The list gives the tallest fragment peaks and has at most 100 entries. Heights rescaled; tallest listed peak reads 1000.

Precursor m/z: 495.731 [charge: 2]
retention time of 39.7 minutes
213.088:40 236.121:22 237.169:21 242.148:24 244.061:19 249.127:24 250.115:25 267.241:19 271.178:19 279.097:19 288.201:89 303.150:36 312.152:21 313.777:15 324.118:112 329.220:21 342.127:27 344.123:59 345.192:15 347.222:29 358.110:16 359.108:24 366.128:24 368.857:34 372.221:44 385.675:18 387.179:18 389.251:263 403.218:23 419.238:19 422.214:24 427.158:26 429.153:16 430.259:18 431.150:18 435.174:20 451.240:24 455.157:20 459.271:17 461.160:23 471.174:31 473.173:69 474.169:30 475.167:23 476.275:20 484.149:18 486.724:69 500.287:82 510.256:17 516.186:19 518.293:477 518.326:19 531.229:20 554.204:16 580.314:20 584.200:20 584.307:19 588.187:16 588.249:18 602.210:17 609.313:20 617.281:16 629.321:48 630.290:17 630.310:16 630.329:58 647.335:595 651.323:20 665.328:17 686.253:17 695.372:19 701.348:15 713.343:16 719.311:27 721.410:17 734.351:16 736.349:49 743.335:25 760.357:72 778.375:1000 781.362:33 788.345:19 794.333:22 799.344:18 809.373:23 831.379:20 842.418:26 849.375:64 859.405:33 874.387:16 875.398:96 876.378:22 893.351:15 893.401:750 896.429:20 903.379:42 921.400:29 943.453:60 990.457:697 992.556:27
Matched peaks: 213.09 is b2 | 271.18 is y2-NH3 | 288.20 is y2 | 344.12 is b3 | 372.22 is y3-NH3 | 389.25 is y3 | 455.16 is b4-H2O | 473.17 is b4 | 486.72 is p-H2O++ | 500.29 is y4-H2O | 518.29 is y4 | 584.20 is b5-H2O | 602.21 is b5 | 629.32 is y5-H2O | 630.31 is y5-NH3 | 647.34 is y5 | 760.36 is y6-H2O | 778.38 is y6 | 875.40 is y7-H2O | 876.38 is y7-NH3 | 893.40 is y7 | 990.46 is p
Hits:
1. PDMEETLR [99%]
Modified residues: none
Elemental formula: C40H67N11O16S
Monoisotopic mass: 989.4488 Da
Bond coverage: 6 of 7
Organism: Caulobacter vibrioides
Precursor neutral mass: 989.447 Da
Cleavage: one end was not made by the enzyme
Stretches of unproven order: L7-R8

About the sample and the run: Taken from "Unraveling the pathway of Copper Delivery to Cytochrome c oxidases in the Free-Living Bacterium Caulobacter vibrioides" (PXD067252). Taxonomy: Caulobacter vibrioides NA1000. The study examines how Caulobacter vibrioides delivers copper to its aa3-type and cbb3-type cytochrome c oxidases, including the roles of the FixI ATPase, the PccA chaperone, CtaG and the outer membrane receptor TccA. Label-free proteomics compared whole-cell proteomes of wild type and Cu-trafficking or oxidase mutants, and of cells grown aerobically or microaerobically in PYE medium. The sample: strain: NA1000; material: whole cells. Proteolysis: trypsin. Analysis was carried out on timsTOF Pro.